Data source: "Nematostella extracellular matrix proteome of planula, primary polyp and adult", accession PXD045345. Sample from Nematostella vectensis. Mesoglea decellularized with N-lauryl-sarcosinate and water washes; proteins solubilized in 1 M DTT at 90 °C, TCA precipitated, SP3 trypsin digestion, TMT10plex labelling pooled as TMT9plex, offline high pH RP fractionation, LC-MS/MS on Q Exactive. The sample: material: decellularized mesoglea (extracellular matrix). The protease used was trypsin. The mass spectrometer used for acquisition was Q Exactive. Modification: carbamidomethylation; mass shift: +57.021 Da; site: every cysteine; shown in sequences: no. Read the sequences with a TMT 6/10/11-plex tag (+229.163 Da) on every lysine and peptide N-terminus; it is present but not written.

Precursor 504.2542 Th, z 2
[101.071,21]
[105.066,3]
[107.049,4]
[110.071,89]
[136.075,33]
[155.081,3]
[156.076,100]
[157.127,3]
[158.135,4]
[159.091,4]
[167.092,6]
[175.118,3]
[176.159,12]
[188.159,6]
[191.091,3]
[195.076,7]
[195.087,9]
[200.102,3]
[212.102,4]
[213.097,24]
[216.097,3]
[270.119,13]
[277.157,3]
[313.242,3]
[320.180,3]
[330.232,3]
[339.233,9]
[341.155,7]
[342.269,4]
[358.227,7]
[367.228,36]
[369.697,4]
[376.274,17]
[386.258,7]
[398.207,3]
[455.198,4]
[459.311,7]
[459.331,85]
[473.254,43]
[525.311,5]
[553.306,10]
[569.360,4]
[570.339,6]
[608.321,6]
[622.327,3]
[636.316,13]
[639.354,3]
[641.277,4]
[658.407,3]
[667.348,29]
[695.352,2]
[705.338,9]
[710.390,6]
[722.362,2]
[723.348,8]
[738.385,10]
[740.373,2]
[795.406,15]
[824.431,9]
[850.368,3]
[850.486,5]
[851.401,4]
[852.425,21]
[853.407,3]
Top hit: HWNAGGH
Estimated confidence: 99%
Lower-ranked matches: n/a
Formula: C42[13C]4H63N14[15N]O11
Calculated monoisotopic mass: 1006.4936 Da
Cleavages seen: 6 of 6
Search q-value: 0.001
Source protein: Complement component C3 (NvC3-1, B9X080)
Measured neutral mass: 1006.494 Da
Residues whose order the peaks leave open: none
Matched peaks:
| m/z | ion |
|---|---|
| 156.076 | y1+ |
| 110.071 | immonium H |
| 367.228 | b1+ |
| 667.348 | b3+ |
| 213.097 | y2+ |
| 852.425 | b6+ |
| 795.406 | b5+ |
| 270.119 | y3+ |
| 553.306 | b2+ |
| 738.385 | b4+ |
| 339.233 | a1+ |
| 195.087 | y2-H2O+ |
| 824.431 | a6+ |
| 341.155 | y4+ |
| 710.390 | a4+ |
| 525.311 | a2+ |
| 159.091 | immonium W |
| 641.277 | y6+ |
| 455.198 | y5+ |
| 369.697 | b4++ |
| 639.354 | a3+ |
| 398.207 | b5++ |